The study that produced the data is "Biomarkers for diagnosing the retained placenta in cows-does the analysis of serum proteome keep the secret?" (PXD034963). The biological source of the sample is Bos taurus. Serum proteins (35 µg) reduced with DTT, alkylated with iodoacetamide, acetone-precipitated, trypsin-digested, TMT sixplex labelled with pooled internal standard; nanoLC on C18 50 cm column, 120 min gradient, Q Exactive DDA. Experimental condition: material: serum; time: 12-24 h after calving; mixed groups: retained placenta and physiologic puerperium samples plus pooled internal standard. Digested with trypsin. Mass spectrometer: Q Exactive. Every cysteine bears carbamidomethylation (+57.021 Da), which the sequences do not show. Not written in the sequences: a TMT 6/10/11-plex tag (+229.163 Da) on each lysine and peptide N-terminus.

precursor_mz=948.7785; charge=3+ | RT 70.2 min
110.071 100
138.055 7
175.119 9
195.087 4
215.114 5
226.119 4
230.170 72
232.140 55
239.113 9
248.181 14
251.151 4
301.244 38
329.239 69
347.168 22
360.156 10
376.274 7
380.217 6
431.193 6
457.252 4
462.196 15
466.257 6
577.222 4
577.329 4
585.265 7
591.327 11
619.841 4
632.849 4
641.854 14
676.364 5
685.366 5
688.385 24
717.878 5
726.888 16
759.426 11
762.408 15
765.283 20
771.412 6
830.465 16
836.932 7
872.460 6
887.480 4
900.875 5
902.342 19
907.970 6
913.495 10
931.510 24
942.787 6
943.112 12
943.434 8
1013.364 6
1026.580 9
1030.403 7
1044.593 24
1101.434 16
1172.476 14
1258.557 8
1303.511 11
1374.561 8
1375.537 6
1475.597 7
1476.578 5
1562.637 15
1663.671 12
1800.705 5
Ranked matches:
  VPFDAATLHTSTAMAAQHGMDDDGR (confidence 99%)
Calculated monoisotopic mass: 2843.3170 Da
Error: -1.2 ppm
Matched intensity: 89%
Bonds covered: 21 of 24
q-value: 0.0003
Protein match: Gelsolin (GSN, Q3SX14)
Protein's organism: Bos taurus
Observed mass: 2843.314 Da
Assigned peaks:
110.071 100 Imm-H
138.055 7 ?
175.119 9 y(1)
195.087 4 int HG
215.114 5 y(2)-NH3
226.119 4 ?
230.170 72 tag ion
232.140 55 y(2)
239.113 9 int HT
248.181 14 ?
251.151 4 int LH
301.244 38 a(1)
329.239 69 b(1)
347.168 22 y(3)
360.156 10 int PFD
376.274 7 ?
380.217 6 ?
431.193 6 int PFDA
457.252 4 ?
462.196 15 y(4)
466.257 6 ?
577.222 4 y(5)
577.329 4 ?
585.265 7 ?
591.327 11 b(9)++
619.841 4 ?
632.849 4 b(10)-H2O++
641.854 14 b(10)++
676.364 5 b(11)-H2O++
685.366 5 b(11)++
688.385 24 b(4)
717.878 5 ?
726.888 16 b(12)-H2O++
759.426 11 b(5)
762.408 15 b(13)-H2O++
765.283 20 y(7)
771.412 6 b(13)++
830.465 16 b(6)
836.932 7 b(14)++
872.460 6 b(15)++
887.480 4 ?
900.875 5 y(17)++
902.342 19 y(8)
907.970 6 b(16)++
913.495 10 b(7)-H2O
931.510 24 b(7)
942.787 6 p-H2O+++
943.112 12 p-NH3+++
943.434 8 ?
1013.364 6 y(9)-NH3
1026.580 9 b(8)-H2O
1030.403 7 y(9)
1044.593 24 b(8)
1101.434 16 y(10)
1172.476 14 y(11)
1258.557 8 y(24)++
1303.511 11 y(12)
1374.561 8 y(13)
1375.537 6 ?
1475.597 7 y(14)
1476.578 5 ?
1562.637 15 y(15)
1663.671 12 y(16)
1800.705 5 ?